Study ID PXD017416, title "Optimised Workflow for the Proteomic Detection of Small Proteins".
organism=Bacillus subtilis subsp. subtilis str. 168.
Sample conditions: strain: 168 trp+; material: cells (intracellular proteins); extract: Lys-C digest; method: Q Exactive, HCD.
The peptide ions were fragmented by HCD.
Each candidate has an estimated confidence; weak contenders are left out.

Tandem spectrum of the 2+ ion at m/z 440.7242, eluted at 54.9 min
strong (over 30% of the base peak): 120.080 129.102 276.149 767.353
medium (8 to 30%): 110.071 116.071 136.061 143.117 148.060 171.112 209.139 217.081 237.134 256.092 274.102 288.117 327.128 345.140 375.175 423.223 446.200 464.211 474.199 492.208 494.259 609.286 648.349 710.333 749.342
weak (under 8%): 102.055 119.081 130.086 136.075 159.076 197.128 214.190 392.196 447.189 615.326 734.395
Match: IGTDAFKE
Match confidence: firm
Other candidates: none found
Chemical formula: C39H61N9O14
Calculated monoisotopic mass: 879.4338 Da
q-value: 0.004
Protein match: Lactate utilization protein B (lutB, O07021)
Protein positions: 5-12
Observed mass: 879.434 Da
Termini: one end was not made by the enzyme
Assignments:
102.055	immonium E
120.080	immonium F
143.117	a2
148.060	y1
171.112	b2
256.092	internal-GTD-18
274.102	internal-GTD
288.117	internal-TDA
345.140	internal-GTDA
375.175	y7-18^2
423.223	y3
494.259	y4
609.286	y5
710.333	y6
749.342	y7-18
767.353	y7